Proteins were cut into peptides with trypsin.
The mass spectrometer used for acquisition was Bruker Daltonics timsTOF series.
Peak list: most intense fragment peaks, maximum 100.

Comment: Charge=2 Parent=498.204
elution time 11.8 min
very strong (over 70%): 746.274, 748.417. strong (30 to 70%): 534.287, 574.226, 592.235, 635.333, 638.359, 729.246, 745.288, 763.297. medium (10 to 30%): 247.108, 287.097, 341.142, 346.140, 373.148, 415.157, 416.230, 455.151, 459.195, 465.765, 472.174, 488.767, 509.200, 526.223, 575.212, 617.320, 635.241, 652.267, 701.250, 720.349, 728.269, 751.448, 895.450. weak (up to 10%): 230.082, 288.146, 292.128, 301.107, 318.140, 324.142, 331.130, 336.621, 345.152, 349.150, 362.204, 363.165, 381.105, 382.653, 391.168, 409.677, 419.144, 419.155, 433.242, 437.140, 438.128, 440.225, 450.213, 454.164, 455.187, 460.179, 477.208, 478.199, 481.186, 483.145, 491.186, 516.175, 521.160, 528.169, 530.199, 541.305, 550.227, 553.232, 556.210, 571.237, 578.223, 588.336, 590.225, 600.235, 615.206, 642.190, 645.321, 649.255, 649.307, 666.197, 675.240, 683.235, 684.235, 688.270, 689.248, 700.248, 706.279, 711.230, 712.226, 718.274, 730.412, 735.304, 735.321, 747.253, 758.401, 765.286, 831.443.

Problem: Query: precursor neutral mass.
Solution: Subtract 1.00728 from the m/z and multiply the result by 2: 994.393 Da.

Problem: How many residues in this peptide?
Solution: A total of 9 residues.

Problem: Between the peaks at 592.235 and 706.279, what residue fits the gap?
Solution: The observed gap, 114.044, agrees with the residue mass of asparagine (N), 114.043.

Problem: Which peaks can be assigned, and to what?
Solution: 292.128 (b2) | 363.165 (b3) | 477.208 (b4) | 592.235 (b5) | 706.279 (b6) | 763.297 (b7) | 345.152 (b3-H2O) | 346.140 (b3-NH3) | 459.195 (b4-H2O) | 460.179 (b4-NH3) | 574.226 (b5-H2O) | 575.212 (b5-NH3) | 688.270 (b6-H2O) | 689.248 (b6-NH3) | 745.288 (b7-H2O) | 746.274 (b7-NH3) | 735.304 (a7) | 287.097 (internal-DNG) | 349.150 (internal-YAN) | 415.157 (internal-ANDN)

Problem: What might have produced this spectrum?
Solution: QYANDNGVD
Assignment confidence: 0.98

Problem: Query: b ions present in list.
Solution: b2, b3, b4, b5, b6 and b7.

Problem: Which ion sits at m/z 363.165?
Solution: m/z 363.165 is due to b3, that is, the first 3 residues (QYA), charge 1+.

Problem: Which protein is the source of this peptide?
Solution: Immunoglobulin G-binding protein G (spg, P06654, Streptococcus sp.), residues 258 to 266.

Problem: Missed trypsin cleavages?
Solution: It has none.